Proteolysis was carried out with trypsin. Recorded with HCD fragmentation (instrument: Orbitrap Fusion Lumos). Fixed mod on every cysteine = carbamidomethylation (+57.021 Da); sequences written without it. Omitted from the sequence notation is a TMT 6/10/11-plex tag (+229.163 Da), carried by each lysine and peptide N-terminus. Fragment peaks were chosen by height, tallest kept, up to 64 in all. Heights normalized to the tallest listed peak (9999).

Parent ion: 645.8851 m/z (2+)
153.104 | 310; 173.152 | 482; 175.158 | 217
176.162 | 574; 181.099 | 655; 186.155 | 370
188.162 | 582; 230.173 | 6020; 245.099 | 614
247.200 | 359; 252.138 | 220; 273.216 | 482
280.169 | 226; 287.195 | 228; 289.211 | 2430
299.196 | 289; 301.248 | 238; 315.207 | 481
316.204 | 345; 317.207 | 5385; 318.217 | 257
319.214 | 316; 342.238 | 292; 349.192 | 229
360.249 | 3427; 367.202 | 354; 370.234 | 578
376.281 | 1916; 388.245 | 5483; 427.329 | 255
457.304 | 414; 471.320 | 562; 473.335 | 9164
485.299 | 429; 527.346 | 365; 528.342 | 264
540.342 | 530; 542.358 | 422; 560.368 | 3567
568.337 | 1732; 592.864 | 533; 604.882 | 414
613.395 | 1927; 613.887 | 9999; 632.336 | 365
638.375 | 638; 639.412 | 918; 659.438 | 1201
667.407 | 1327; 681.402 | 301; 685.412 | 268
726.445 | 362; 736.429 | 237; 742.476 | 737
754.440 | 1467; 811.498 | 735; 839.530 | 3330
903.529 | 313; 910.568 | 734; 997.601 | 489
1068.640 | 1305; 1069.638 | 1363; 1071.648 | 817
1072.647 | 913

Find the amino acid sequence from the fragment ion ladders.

Since the precursor at m/z 645.8851 has charge 2+, its neutral mass is 1289.756 Da.

From the C-terminus, the y series, with water plus one proton (19.018) as its origin:
y1 376.281: +357.263 = K(+229.16)
y2 473.335: +97.054 = P
y3 560.368: +87.033 = S
y4 659.438: +99.070 = V
y6 903.529: +244.091 = a gap (could be M(+15.99) + P, in either order)
Subtracting the last y ion from MH+: 387.23 = a gap (could be A + S, or G + T, after taking off the terminal +229.16, in either order)

Series: b; read from: N-terminus; start: a proton (1.007):
b1 317.207: +316.200 = S with the terminal +229.16
b2 388.245: +71.038 = A
b3 485.299: +97.054 = P
b4 632.336: +147.037 = M(+15.99)

SAPM(ox)VSPK matches; calculated mass 1289.742 Da.

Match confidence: 99%
Labelled peaks:
- tag ion, 230.173
- int(PM(ox)), 245.099
- a1, 289.211
- b1, 317.207
- a2, 360.249
- b2-H2O, 370.234
- y1, 376.281
- b2, 388.245
- a3, 457.304
- y2, 473.335
- b3, 485.299
- y3-H2O, 542.358
- y3, 560.368
- b4-CH4SO, 568.337
- p-CH4SO++, 613.887
- b4, 632.336
- y4, 659.438
- b5-CH4SO, 667.407
- y5-CH4SO, 742.476
- b6-CH4SO, 754.440
- y6-CH4SO, 839.530
- y6, 903.529
- y7-CH4SO, 910.568